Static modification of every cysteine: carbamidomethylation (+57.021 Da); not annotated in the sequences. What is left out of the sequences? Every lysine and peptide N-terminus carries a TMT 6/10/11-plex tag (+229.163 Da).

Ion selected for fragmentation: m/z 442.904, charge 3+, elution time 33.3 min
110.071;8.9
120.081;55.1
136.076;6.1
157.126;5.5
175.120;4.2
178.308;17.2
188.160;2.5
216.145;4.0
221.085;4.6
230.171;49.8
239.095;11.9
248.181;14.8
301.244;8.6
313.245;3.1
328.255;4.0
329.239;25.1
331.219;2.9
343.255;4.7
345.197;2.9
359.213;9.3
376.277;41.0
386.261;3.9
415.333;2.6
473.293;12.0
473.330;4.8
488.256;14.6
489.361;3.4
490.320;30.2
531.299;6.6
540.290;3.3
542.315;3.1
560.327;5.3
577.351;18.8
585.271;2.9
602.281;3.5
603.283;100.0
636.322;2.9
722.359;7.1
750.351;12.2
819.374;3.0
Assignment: EEDFSNK
Estimated confidence: 99%
Monoisotopic mass: 1325.6869 Da
Bond coverage: 6 of 6
Precursor neutral mass: 1325.690 Da
Peak labels:
110.071;8.9 <unassigned>
120.081;55.1 <imm F>
136.076;6.1 <unassigned>
157.126;5.5 <unassigned>
175.120;4.2 <unassigned>
178.308;17.2 <unassigned>
188.160;2.5 <unassigned>
216.145;4.0 <unassigned>
221.085;4.6 <unassigned>
230.171;49.8 <cleaved tag>
239.095;11.9 <unassigned>
248.181;14.8 <unassigned>
301.244;8.6 <unassigned>
313.245;3.1 <unassigned>
328.255;4.0 <unassigned>
329.239;25.1 <unassigned>
331.219;2.9 <a(1)>
343.255;4.7 <unassigned>
345.197;2.9 <unassigned>
359.213;9.3 <b(1)>
376.277;41.0 <y(1)>
386.261;3.9 <unassigned>
415.333;2.6 <unassigned>
473.293;12.0 <y(2)-NH3>
473.330;4.8 <unassigned>
488.256;14.6 <b(2)>
489.361;3.4 <unassigned>
490.320;30.2 <y(2)>
531.299;6.6 <unassigned>
540.290;3.3 <unassigned>
542.315;3.1 <unassigned>
560.327;5.3 <y(3)-NH3>
577.351;18.8 <y(3)>
585.271;2.9 <b(3)-H2O>
602.281;3.5 <unassigned>
603.283;100.0 <b(3)>
636.322;2.9 <unassigned>
722.359;7.1 <a(4)>
750.351;12.2 <b(4)>
819.374;3.0 <b(5)-H2O>

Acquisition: Species sampled: Arabidopsis thaliana. Sample conditions: strain: Col-4; material: seedlings; genotype: wild type; medium: half-strength Murashige and Skoog, 1% sucrose, agar; fraction: 5. Proteolysis was carried out with trypsin. Note that the data were acquired on Orbitrap Fusion Lumos with HCD fragmentation.